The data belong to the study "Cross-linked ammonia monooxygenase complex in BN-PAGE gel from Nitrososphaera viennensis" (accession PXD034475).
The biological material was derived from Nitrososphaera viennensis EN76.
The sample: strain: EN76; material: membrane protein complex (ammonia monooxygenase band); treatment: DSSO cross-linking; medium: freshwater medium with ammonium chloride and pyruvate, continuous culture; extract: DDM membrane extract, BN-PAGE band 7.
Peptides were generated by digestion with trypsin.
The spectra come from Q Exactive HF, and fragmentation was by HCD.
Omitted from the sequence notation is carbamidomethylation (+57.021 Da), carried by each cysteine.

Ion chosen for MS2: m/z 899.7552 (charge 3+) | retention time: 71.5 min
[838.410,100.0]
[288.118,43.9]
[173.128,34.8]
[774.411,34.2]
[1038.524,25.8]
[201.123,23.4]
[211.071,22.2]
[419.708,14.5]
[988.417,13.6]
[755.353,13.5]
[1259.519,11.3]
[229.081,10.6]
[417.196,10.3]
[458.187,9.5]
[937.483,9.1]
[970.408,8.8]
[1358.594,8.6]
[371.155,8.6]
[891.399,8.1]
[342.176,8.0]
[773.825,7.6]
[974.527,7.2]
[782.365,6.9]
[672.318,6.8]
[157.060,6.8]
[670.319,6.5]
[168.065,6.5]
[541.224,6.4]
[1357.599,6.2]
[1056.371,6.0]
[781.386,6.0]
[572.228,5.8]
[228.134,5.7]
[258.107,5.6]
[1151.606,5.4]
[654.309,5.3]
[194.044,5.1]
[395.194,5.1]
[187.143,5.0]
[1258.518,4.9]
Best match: TVTDPSADSNPGSTDTITVPAFQM[Oxidation]TK
How sure: very likely, 90%
Modifications: oxidation on M24
Elemental formula: C113H181N29O45S
Monoisotopic mass: 2696.2487 Da
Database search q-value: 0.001
Protein match: Uncharacterized protein (NVIE_016740, A0A060HS03)
Position in protein: 621-646
Specificity: one end was not made by the enzyme
Order not fixed by the main ion series: T1-V2, T3-D4, P5-A7, D8-N10, P11-T16, P20-A21, F22-Q23, M24-K26
Annotation:
[838.410,100.0] y7
[288.118,43.9] none
[173.128,34.8] a2
[774.411,34.2] y7-CH4SO
[1038.524,25.8] y9
[201.123,23.4] b2
[211.071,22.2] none
[419.708,14.5] y7++
[988.417,13.6] b10
[755.353,13.5] none
[1259.519,11.3] none
[229.081,10.6] none
[417.196,10.3] b4
[458.187,9.5] internal-PSADS
[937.483,9.1] y8
[970.408,8.8] b10-H2O
[1358.594,8.6] none
[371.155,8.6] internal-DPSA
[891.399,8.1] none
[342.176,8.0] none
[773.825,7.6] none
[974.527,7.2] y9-CH4SO
[782.365,6.9] none
[672.318,6.8] b7
[157.060,6.8] none
[670.319,6.5] y5
[168.065,6.5] none
[541.224,6.4] none
[1357.599,6.2] none
[1056.371,6.0] none
[781.386,6.0] none
[572.228,5.8] internal-PSADSN
[228.134,5.7] none
[258.107,5.6] none
[1151.606,5.4] y10
[654.309,5.3] b7-H2O
[194.044,5.1] none
[395.194,5.1] y3
[187.143,5.0] none
[1258.518,4.9] none